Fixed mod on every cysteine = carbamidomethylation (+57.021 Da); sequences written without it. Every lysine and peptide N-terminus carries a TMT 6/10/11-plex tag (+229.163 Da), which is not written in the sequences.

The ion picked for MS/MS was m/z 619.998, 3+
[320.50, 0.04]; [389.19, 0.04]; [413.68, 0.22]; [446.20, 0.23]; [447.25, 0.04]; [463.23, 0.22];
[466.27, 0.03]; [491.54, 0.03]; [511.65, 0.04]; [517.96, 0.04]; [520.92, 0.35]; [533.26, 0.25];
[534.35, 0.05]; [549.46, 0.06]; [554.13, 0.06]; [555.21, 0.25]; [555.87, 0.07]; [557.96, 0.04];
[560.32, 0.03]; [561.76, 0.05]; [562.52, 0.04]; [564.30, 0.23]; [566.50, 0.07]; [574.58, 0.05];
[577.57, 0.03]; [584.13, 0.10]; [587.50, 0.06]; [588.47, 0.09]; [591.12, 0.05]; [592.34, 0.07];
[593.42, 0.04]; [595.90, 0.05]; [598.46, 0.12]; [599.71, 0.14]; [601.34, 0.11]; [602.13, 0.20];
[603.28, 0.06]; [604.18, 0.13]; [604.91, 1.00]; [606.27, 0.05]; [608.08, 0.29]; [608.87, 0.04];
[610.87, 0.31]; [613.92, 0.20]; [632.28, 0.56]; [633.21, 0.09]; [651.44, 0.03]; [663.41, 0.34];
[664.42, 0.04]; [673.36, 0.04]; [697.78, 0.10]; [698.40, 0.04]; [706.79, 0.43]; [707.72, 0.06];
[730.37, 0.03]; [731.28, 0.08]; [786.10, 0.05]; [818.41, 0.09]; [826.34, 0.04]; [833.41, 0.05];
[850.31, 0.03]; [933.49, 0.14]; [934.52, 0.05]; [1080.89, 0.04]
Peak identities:
  389.19 y3
  413.68 b6(2+)
  446.20 y4
  447.25 y4 M+1
  463.23 b7(2+)
  466.27 b2
  520.92 b8(2+)
  533.26 y5
  534.35 y5 M+1
  555.21 b9-H2O(2+)
  564.30 b9(2+)
  604.91 b10-H2O(2+)
  632.28 y6
  633.21 y6 M+1
  663.41 b11(2+)
  697.78 b12-H2O(2+)
  706.79 b12(2+)
  731.28 y7
  818.41 y8
  826.34 b6
  933.49 y9
  934.52 y9 M+1
Match: VHSSADVDSVVSGTLR (0.99)
Modified residues: only the fixed ones; Elemental formula: C75[13C]4H133N22[15N]O28; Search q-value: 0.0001; Observed mass: 1856.972 Da; Order not shown by the fragments: V1-H2, S3-D6, T14-R16

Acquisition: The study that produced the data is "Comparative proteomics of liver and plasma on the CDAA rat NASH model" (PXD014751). Organism: Rattus norvegicus. Liver homogenised, or plasma depleted of six abundant proteins; SDS denaturation, TCEP/iodoacetamide, acetone precipitation, trypsin/LysC digest, TMT labelling, high-pH reversed-phase fractionation into 8 fractions; nanoLC C18 75 cm, Orbitrap Fusion Lumos SPS-MS3. Recorded for this sample: strain: Han Wistar (RjHan:WI); time: 12 weeks on diet; diet: CDAA and CSAA animals mixed in one TMT plex. The digestion used trypsin. Data were collected with CID fragmentation on Orbitrap Fusion Lumos. Expect fragment mass errors of up to 0.5 m/z.